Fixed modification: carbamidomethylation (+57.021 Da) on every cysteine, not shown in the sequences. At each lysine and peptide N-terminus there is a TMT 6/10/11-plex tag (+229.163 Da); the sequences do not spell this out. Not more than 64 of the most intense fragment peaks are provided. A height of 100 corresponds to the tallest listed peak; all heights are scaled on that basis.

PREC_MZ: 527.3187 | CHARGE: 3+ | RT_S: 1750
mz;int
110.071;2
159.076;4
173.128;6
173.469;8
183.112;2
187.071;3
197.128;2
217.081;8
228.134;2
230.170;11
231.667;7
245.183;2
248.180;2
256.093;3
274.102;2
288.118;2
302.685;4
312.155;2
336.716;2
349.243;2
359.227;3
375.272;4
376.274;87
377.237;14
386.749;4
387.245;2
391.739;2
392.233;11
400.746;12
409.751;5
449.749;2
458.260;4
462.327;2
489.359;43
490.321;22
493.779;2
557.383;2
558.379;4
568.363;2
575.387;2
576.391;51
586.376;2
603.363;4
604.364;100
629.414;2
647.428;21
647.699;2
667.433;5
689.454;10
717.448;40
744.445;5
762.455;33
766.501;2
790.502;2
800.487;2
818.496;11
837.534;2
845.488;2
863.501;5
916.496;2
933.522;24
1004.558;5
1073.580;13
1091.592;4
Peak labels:
mz,ion
376.274,y1 +K
489.359,y2 +I
245.183,y2^2
576.391,y3 +S
647.428,y4 +A
762.455,y5 +D
863.501,y6 +T
377.237,b1 +F
490.321,b2 +I
604.364,b3 +N
717.448,b4 +L
818.496,b5 +T
933.522,b6 +D
1004.558,b7 +A
1091.592,b8 +S
558.379,y3-H2O
629.414,y4-H2O
744.445,y5-H2O
845.488,y6-H2O
800.487,b5-H2O
916.496,b6-NH3
1073.580,b8-H2O
349.243,a1
462.327,a2
689.454,a4
790.502,a5
159.076,internal AS
187.071,internal DA
217.081,internal TD
228.134,internal IN
256.093,internal DAS-H2O
274.102,internal DAS
288.118,internal TDA
230.170,intact tag
Top candidate: FINLTDASIK (0.99)
PTMs: only the fixed ones | Theoretical neutral mass: 1578.9387 Da | Precursor error: -2.8 ppm | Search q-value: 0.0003 | Protein's organism: Chaetomium thermophilum | Stretches of unproven order: none

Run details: Sampled organism(s): Thermochaetoides thermophila. Digest: trypsin. For these measurements the instrument was Q Exactive Plus and fragmentation was done by HCD.